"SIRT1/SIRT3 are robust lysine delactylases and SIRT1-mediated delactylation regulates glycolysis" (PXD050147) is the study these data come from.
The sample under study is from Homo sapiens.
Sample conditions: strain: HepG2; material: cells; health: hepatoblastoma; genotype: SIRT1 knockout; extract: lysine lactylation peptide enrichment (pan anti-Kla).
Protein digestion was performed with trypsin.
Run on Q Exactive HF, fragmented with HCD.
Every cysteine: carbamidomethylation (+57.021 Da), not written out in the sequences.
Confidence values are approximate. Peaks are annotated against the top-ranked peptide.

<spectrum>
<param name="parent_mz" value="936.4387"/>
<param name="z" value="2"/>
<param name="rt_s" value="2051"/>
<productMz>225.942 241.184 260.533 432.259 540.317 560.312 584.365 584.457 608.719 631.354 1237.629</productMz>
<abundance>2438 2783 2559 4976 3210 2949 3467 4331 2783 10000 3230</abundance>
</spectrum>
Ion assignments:
- y_3, 432.259
- y_4, 560.312
- y_5, 631.354
- y_10, 1237.629
First choice: TTDDTTTDNYIAQGK(lac)R
Match confidence: 40%
Other candidates: none in contention